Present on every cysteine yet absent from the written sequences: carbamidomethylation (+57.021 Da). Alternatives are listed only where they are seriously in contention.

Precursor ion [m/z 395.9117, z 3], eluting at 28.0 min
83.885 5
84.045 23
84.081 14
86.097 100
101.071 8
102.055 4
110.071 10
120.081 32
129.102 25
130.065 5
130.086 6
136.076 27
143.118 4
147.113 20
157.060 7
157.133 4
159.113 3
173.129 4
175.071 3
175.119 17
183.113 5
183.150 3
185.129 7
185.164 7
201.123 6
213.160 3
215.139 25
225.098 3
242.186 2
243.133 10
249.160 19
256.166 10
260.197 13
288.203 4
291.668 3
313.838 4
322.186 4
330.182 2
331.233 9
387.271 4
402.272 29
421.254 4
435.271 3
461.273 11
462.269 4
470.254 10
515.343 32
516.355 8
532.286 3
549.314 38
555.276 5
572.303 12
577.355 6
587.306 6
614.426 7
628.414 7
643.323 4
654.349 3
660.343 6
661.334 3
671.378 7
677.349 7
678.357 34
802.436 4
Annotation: imm Q-NH3 = 84.045 | imm K-NH3 = 84.081 | imm L/I = 86.097 | imm Q = 101.071 | y(1)-H2O = 129.102 | y(1)-NH3 = 130.086 | y(1) = 147.113 | y(2)-H2O = 242.186 | int. LAA = 256.166 | y(2) = 260.197 | y(3) = 331.233 | y(4) = 402.272 | b(5)-NH3 = 555.276 | b(5) = 572.303 | y(6) = 614.426 | b(6)-NH3 = 654.349 | b(6) = 671.378
Candidate: KVDTQVLAAIK
Confidence in the match: very strong, 99%
Modified residues: none
Calculated mass: 1184.7129 Da
Matched intensity: 41%
Species: Psylliodes chrysocephalus
Measured neutral mass: 1184.713 Da
Stretches of unproven order: K1-Q5

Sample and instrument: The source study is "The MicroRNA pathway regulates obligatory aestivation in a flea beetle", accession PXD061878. Species sampled: Psylliodes chrysocephalus. Sample conditions: material: whole body, adult females (pool of 4). Digestion protease: trypsin. Acquired on Q Exactive with HCD.